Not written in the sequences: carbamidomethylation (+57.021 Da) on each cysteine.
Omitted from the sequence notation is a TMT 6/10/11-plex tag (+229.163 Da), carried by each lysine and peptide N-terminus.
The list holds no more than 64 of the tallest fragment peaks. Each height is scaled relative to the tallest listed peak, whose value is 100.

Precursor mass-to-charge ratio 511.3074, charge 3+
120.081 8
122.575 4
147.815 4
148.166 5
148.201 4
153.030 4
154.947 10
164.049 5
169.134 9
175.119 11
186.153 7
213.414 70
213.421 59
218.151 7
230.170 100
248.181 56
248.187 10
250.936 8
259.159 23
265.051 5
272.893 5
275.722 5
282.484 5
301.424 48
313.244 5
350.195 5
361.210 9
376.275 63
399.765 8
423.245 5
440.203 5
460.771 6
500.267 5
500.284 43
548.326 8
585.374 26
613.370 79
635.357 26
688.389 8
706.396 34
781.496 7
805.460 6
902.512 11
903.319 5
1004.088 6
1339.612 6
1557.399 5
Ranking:
  MRLPVASGDK (confidence 99%)
Modifications: only the fixed ones; Elemental formula: C61[13C]8H120N16[15N]2O18S; Error: +3.0 ppm; Bonds covered: 8 of 9; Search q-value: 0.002; From protein: Cyclin-T1 (Ccnt1, Q9QWV9); Location: 461-470; Taxon: Mus musculus; Order taken from the database: G8-D9
Annotation:
intact tag: 230.170
b2++: 259.159
b1+: 361.210
y1+: 376.275
b2-NH3+: 500.284
y3+: 548.326
b3-NH3+: 613.370
y4+: 635.357
y5-H2O+: 688.389
y5+: 706.396
y6+: 805.460
y7+: 902.512

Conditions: Sample from Mus musculus. Sample details: run type: fraction series; material: hippocampus; time: 12 months of age; extract: RIPA-insoluble fraction (8 M urea, 2% SDS); tmt mix: wild type and N40K transgenic; fraction: 25. The proteins were cleaved with trypsin. MS instrument: Q Exactive HF | fragmentation: HCD.